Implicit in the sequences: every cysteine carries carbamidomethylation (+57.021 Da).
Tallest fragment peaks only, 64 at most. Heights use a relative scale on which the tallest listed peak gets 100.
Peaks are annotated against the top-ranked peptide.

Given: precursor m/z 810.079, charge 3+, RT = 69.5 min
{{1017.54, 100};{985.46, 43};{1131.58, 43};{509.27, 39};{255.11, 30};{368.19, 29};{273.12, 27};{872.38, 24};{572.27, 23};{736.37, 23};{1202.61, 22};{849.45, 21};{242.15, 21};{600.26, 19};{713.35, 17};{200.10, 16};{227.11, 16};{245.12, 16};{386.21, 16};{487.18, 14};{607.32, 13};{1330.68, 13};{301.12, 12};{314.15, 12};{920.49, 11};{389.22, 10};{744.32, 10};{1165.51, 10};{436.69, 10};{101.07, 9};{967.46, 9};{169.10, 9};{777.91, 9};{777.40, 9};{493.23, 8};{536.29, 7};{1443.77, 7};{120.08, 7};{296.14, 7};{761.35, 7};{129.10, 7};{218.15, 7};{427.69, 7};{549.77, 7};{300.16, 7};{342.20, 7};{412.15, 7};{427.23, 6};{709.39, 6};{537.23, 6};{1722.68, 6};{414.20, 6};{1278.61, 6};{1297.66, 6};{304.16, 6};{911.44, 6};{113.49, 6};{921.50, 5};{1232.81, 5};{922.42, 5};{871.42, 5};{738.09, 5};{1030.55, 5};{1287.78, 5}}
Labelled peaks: 218.15: y2+ +AK | 389.22: y4+ +GN | 536.29: y5+ +F | 607.32: y6+ +A | 304.16: y6++ | 736.37: y7+ +E | 849.45: y8+ +L | 920.49: y9+ +A | 1017.54: y10+ +P | 509.27: y10++ | 1131.58: y11+ +N | 1202.61: y12+ +A | 1330.68: y13+ +Q | 1443.77: y14+ +I | 129.10: y1-H2O+ | 314.15: int. QAN | 427.23: int. IQAN | 101.07: imm. Q | 120.08: imm. F
Candidates: {"[Carbamyl]-GKGTLEDQIIQANPALEAFGNAK": "90%"}
Mods: carbamylation on the N-terminus
Molecular formula: C105H170N30O36
Calculated mass: 2427.2394 Da
Share of listed intensity explained: 41%
Protein: Myosin-7 (MYH7, P12883)
Position in protein: 212-234
Protein's organism: Homo sapiens
Measured neutral mass: 2427.215 Da
Order taken from the database: G1-I9, G20-N21, A22-K23

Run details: The material is from Homo sapiens. The sample: clinical group: histologically normal; time: adult; material: heart; extract: SDS-PAGE gel protein fractionation; method: gel fractionation, LTQ Orbitrap Velos; fraction: 08. These are HCD spectra.